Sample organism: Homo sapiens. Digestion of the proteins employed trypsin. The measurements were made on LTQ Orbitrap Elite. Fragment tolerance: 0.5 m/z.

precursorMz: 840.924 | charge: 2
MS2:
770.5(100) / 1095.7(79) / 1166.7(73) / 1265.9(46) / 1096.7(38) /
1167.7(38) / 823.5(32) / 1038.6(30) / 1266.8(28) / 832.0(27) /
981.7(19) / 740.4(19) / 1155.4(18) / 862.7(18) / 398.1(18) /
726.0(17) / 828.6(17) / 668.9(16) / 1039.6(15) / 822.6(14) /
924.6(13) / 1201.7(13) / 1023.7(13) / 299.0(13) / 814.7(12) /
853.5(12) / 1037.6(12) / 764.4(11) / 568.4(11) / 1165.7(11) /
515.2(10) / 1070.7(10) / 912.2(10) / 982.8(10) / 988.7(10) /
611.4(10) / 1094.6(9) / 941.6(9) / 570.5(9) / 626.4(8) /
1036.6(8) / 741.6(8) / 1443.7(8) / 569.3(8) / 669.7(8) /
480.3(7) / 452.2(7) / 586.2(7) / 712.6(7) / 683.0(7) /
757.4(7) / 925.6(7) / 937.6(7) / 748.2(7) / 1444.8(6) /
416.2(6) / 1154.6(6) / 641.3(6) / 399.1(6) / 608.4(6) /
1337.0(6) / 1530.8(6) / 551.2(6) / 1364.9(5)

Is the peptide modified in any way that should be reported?
Yes: a SILAC label on K17.

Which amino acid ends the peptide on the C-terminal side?
It is lysine (K).

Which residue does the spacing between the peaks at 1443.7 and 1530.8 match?
With a residue mass of 87.0, serine (S) matches the gap of 87.1.

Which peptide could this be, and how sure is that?
NDSVVAGGGAIEMELSK(+4.03)
Reliability: firm
Alternatives: n/a

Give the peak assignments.
y(4)	480.3
y(5) +M	611.4
y(6) +E	740.4
y(7) +I	853.5
y(8) +A	924.6
y(9) +G	981.7
y(10) +G	1038.6
y(11) +G	1095.7
y(12) +A	1166.7
y(13) +V	1265.9
y(14) +V	1364.9
y(14)^2	683.0
b(4)	416.2
b(5) +V	515.2
b(6) +A	586.2
b(9) +GGG	757.4
b(10) +A	828.6
b(11) +I	941.6
b(12) +E	1070.7
b(13) +M	1201.7
b(15) +EL	1443.7
b(16) +S	1530.8
b(4)-H2O	398.1
b(6)-H2O	568.4
b(7)-NH3	626.4
parent-H2O^2	832.0
b(4)-H2O M+1	399.1
y(6) M+1	741.6
y(8) M+1	925.6
y(9) M+1	982.8
y(10) M+1	1039.6
y(11) M+1	1096.7
y(12) M+1	1167.7
y(13) M+1	1266.8
b(15) M+1	1444.8

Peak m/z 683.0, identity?
The annotation at m/z 683.0 is y(14)^2, which stands for the last 14 residues (VVAGGGAIEMELSK), charge 2+.

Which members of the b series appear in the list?
b4, b5, b6, b9, b10, b11, b12, b13, b15 and b16.

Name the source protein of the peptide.
T-complex protein 1 subunit eta (CCT7, Q99832), residues 402 to 418.

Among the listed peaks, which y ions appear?
y4, y5, y6, y7, y8, y9, y10, y11, y12, y13 and y14.